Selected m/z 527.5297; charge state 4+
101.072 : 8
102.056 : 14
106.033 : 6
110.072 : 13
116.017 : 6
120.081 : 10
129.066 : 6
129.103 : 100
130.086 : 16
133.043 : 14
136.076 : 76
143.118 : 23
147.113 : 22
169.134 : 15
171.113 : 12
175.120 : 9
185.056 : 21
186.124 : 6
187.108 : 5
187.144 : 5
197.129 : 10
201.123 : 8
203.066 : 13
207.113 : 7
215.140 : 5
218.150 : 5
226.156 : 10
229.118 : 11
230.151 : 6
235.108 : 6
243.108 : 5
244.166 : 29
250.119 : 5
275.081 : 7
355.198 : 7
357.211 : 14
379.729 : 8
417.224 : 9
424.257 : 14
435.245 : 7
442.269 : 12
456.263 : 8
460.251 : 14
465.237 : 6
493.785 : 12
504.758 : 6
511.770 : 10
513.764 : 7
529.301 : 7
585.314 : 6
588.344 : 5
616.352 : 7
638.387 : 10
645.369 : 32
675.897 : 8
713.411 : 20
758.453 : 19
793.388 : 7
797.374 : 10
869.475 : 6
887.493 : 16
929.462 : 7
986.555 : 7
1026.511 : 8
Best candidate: KKLENC(cam)NYAVELGKNQAK (confidence 0.99)
Elemental formula: C90H151N27O29S | Error: +0.2 ppm | Explained intensity: 58% | Species: Homo sapiens
Peak assignments: 101.07 imm. Q, 102.06 imm. E, 129.10 b2^2+, 130.09 y1-NH3, 133.04 imm. C(cam), 136.08 imm. Y, 143.12 int(AV-CO), 147.11 y1, 171.11 int(AV), 186.12 int(GK), 201.12 y2-NH3, 207.11 int(YA-CO), 218.15 y2, 229.12 int(VE), 235.11 int(YA), 243.11 int(NQ), 275.08 int(NC(cam)), 379.73 y7^2+, 435.25 y8-H2O^2+, 460.25 y4, 493.79 y9^2+, 529.30 y10^2+, 588.34 y5, 645.37 y6, 758.45 y7, 869.48 y8-H2O, 887.49 y8, 986.56 y9

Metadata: The sample was obtained from Homo sapiens. Cytoplasmic protein fraction of PBMCs, tryptic digestion, shotgun LC-MS/MS on a Q Exactive. The sample: material: peripheral blood mononuclear cells; treatment: inflammatory stimulation; extract: cytoplasmic protein fraction; method: Q Exactive, shotgun LC-MS/MS. The technique used to fragment the peptides was HCD.